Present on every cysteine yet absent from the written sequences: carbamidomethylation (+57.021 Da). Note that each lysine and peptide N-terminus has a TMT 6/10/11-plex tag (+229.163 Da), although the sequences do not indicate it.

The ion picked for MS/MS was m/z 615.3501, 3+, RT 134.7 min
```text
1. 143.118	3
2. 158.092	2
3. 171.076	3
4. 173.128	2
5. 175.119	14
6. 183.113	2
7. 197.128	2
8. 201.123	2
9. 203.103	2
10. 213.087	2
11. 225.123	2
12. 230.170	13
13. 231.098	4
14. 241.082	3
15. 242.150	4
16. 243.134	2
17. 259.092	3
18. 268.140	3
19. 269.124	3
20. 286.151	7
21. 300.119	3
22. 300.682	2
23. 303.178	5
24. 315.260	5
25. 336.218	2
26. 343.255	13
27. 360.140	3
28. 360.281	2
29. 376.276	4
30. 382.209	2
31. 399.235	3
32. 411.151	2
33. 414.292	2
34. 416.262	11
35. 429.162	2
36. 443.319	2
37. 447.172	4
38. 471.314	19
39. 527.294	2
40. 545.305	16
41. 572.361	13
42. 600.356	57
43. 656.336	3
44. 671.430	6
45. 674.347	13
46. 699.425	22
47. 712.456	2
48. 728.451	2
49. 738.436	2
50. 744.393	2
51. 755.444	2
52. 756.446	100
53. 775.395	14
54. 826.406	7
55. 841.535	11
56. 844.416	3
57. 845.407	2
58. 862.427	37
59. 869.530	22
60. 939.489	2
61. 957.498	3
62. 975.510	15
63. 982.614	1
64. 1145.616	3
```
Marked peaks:
158.092 → y1-NH3
173.128 → int LS-CO
175.119 → y1
183.113 → int LS-H2O
201.123 → int LS
203.103 → int TE-CO
213.087 → int TE-H2O
225.123 → int EL-H2O
230.170 → intact tag
231.098 → int TE
241.082 → int EE-H2O
242.150 → int LQ
243.134 → int EL
259.092 → int EE
286.151 → y2-NH3
303.178 → y2
315.260 → a1
343.255 → b1
360.140 → int TEE
399.235 → y3-NH3
416.262 → y3
443.319 → a2
447.172 → int STEE
471.314 → b2
527.294 → y4-H2O
545.305 → y4
572.361 → a3
600.356 → b3
656.336 → y5-H2O
671.430 → a4
674.347 → y5
699.425 → b4
728.451 → a5
738.436 → b5-H2O
756.446 → b5
775.395 → y6
841.535 → a6
844.416 → y7-H2O
845.407 → y7-NH3
862.427 → y7
869.530 → b6
957.498 → y8-H2O
975.510 → y8
982.614 → b7
1145.616 → y10
Interpretation: LQEVGILSTEELQR (firm, 99%)
Modified residues: only the fixed ones | Molecular formula: C77[13C]4H139N20[15N]O27 | Monoisotopic mass: 1843.0254 Da | Measured neutral mass: 1843.028 Da

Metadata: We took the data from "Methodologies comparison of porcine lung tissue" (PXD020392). The sample was taken from Sus scrofa domesticus. Conditions of this sample: material: lung tissue; tmt mix: control and hydrogen sulfide inhalation lung samples; fraction: fraction 4. The peptides result from digestion with trypsin. Mass spectrometer Orbitrap Fusion Lumos, fragmentation HCD.